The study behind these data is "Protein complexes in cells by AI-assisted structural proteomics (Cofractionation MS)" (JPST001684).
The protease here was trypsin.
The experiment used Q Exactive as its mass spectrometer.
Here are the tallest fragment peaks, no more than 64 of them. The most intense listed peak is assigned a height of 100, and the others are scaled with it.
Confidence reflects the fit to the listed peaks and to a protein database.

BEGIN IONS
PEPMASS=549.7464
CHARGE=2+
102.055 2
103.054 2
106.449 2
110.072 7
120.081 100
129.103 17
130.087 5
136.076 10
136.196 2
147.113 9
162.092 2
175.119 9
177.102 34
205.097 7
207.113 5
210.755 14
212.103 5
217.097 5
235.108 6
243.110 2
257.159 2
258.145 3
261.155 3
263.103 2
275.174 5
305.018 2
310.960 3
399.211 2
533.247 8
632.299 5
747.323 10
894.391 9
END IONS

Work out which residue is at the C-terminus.
Lysine, i.e. K.

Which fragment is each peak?
y1 +K (147.113) | y2 +Q (275.174) | y5 +DQN (632.299) | y6 +D (747.323) | y7 +F (894.391) | b2 +GF (205.097) | y1-H2O (129.103) | y1-NH3 (130.087) | y2-H2O (257.159) | y2-NH3 (258.145) | a2 (177.102) | internal FD-CO (235.108) | internal QN (243.110) | internal FD (263.103) | imm. F (120.081)

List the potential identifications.
GFFDDQNQK, very strong, 99%

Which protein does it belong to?
Putative antitoxin YutD (yutD, O32127), residues 51 to 59.

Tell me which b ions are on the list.
b2.

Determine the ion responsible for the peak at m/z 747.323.
That's y6 at m/z 747.323, in other words the last 6 residues (DDQNQK), charge 1+.